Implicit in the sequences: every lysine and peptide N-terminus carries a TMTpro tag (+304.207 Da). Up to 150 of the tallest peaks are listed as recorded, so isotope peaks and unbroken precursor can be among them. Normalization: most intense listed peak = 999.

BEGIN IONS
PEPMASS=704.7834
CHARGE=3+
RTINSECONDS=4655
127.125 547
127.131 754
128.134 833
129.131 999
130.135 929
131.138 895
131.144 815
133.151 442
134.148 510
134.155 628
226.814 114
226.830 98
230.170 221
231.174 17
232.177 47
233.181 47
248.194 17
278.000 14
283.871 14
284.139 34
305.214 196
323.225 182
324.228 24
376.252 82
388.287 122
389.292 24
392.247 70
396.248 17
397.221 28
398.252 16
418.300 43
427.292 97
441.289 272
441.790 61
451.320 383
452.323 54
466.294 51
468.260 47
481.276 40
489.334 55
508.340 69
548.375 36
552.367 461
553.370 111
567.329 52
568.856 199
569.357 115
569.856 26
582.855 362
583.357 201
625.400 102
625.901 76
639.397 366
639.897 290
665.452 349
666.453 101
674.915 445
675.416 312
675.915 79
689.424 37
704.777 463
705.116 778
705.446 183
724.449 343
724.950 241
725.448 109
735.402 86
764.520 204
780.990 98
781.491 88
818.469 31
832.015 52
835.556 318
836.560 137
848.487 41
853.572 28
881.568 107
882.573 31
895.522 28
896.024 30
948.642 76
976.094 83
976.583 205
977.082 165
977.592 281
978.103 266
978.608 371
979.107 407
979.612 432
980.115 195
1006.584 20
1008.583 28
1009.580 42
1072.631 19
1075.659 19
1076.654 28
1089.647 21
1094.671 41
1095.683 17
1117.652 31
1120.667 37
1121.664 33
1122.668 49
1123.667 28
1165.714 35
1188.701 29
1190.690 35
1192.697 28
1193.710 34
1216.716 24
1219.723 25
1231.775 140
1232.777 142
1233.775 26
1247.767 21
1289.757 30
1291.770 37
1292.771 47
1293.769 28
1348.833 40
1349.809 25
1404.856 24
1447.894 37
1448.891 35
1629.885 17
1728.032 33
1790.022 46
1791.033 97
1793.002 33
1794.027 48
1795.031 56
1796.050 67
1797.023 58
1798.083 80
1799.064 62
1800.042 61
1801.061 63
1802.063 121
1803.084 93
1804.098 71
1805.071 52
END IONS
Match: SGKPWIAVITK - 99%
Elemental formula: C81[13C]21H169N17[15N]6O23 | Theoretical neutral mass: 2111.3288 Da | Share of listed intensity explained: 63% | Protein match: GTPase Era (era, Q6MLR4) | Precursor neutral mass: 2111.328 Da | Order taken from the database: G2-K3, P4-W5
Fragment matches:
| m/z | ion |
|---|---|
| 127.125 | reporter ion |
| 127.131 | reporter ion |
| 128.134 | reporter ion |
| 129.131 | reporter ion |
| 130.135 | reporter ion |
| 131.138 | reporter ion |
| 131.144 | reporter ion |
| 133.151 | reporter ion |
| 134.148 | reporter ion |
| 134.155 | reporter ion |
| 284.139 | int(PW) |
| 305.214 | whole tag |
| 392.247 | b1+ |
| 397.221 | int(PWI) |
| 441.289 | b3++ |
| 441.790 | b3++ M+1 |
| 451.320 | y1+ |
| 452.323 | y1+ M+1 |
| 468.260 | int(PWIA) |
| 552.367 | y2+ |
| 553.370 | y2+ M+1 |
| 567.329 | int(PWIAV) |
| 582.855 | b5++ |
| 583.357 | b5++ M+1 |
| 639.397 | b6++ |
| 639.897 | b6++ M+1 |
| 665.452 | y3+ |
| 666.453 | y3+ M+1 |
| 674.915 | b7++ |
| 675.416 | b7++ M+1 |
| 675.915 | b7++ M+2 |
| 724.449 | b8++ |
| 724.950 | b8++ M+1 |
| 725.448 | b8++ M+2 |
| 764.520 | y4+ |
| 780.990 | b9++ |
| 781.491 | b9++ M+1 |
| 835.556 | y5+ |
| 836.560 | y5+ M+1 |
| 853.572 | a3+ |
| 881.568 | b3+ |
| 882.573 | b3+ M+1 |
| 948.642 | y6+ |
| 1231.775 | y8+ |
| 1232.777 | y8+ M+1 |
| 1233.775 | y8+ M+2 |
| 1348.833 | b7+ |
| 1447.894 | b8+ |
| 1448.891 | b8+ M+1 |

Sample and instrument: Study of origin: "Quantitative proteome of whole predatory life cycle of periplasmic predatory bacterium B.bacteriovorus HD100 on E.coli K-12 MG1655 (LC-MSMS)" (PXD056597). Sample organism: Bdellovibrio bacteriovorus HD100. Sample details: strain: HD100 and K-12 MG1655; material: cell pellet; genotype: wild type; medium: Ca/HEPES buffer. The digest was prepared with trypsin. The instrument used was Orbitrap Fusion Lumos.